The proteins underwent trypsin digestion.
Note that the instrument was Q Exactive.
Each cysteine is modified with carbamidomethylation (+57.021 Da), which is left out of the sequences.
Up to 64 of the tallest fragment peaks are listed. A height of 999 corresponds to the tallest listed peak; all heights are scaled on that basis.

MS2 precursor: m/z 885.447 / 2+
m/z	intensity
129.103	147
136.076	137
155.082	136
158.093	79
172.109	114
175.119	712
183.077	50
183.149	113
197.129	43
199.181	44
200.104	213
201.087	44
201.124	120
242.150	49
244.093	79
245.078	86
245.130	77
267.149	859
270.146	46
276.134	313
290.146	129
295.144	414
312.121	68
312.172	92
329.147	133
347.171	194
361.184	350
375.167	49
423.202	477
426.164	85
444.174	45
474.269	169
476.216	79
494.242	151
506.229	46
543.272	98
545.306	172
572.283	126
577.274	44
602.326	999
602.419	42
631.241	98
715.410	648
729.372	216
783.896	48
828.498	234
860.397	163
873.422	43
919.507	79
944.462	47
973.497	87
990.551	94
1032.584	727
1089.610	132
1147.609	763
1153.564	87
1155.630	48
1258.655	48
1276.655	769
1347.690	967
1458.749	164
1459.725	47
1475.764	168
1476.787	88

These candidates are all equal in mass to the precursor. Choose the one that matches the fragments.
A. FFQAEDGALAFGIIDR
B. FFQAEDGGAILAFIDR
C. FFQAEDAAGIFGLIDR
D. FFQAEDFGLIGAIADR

D
b and y ions matched in the spectrum: 10 for A, 10 for B, 10 for C and 16 for D.

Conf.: 99%
Peak identities:
175.119: y1 +R
290.146: y2 +D
361.184: y3 +A
474.269: y4 +I
545.306: y5 +A
602.326: y6 +G
715.410: y7 +I
828.498: y8 +L
1032.584: y10 +FG
1147.609: y11 +D
1276.655: y12 +E
1347.690: y13 +A
1475.764: y14 +Q
295.144: b2 +FF
423.202: b3 +Q
494.242: b4 +A
158.093: y1-NH3
1258.655: y12-H2O
729.372: y14-H2O++
267.149: a2
172.109: QA-CO internal
183.077: AE-H2O internal
200.104: QA internal
201.087: AE internal
242.150: IGA internal
245.078: ED internal
276.134: FQ internal
329.147: QAE internal
347.171: FQA internal
444.174: QAED internal
476.216: FQAE internal